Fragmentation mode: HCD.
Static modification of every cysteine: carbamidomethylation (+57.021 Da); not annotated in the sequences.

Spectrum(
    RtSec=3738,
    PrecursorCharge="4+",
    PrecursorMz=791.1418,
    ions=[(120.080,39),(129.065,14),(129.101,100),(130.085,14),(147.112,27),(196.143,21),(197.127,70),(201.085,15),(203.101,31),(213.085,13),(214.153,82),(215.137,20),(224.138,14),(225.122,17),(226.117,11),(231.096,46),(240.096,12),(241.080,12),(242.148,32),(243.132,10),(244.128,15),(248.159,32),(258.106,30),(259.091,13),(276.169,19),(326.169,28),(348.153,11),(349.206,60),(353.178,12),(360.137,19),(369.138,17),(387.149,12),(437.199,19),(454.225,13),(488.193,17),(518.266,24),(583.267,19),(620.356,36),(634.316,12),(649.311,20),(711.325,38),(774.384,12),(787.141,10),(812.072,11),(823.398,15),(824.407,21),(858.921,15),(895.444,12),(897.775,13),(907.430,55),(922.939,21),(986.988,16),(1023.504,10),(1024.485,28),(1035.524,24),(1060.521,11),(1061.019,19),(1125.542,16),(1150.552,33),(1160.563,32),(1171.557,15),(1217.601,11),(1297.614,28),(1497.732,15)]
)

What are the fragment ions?
120.080 = F immonium, 129.101 = y1-18, 130.085 = y1-17, 147.112 = y1, 197.127 = internal LT-18, 201.085 = internal AE, 203.101 = internal TT, 213.085 = internal TE-18, 214.153 = a2, 215.137 = internal LT, 224.138 = b2-18, 225.122 = b2-17, 231.096 = internal TE, 240.096 = internal EQ-18, 241.080 = internal EE-18, 242.148 = b2, 244.128 = internal DK, 248.159 = y2, 258.106 = internal EQ, 259.091 = internal EE, 276.169 = internal FK, 326.169 = b3-17, 348.153 = internal AEF, 349.206 = y3, 360.137 = internal TEE, 369.138 = internal EEQ-18, 387.149 = internal EEQ, 488.193 = internal TEEQ, 518.266 = y10(2+), 583.267 = b5-18, 620.356 = y6, 649.311 = y12(2+), 711.325 = b6-18, 824.407 = b7-18, 895.444 = b8-18, 907.430 = y9, 922.939 = y17(2+), 986.988 = y18(2+), 1024.485 = b9-18, 1035.524 = y10, 1060.521 = y19(2+), 1061.019 = y19(2+) 13C, 1150.552 = y11, 1160.563 = y21(2+), 1171.557 = b10-18, 1297.614 = y12, 1497.732 = y14

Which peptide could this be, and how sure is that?
QLTEEQIAEFKEAFSLFDKDGDGTITTK
Probability correct: 99%

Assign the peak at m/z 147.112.
m/z 147.112: y1, the last residue (K), charge 1+.

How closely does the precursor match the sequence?
Referenced to the computed m/z of 791.1436, the error is -2.2 ppm.

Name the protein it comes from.
Calmodulin-1 (CALM1, P0DP23), residues 4 to 31; number of other genes with the same peptide: 2.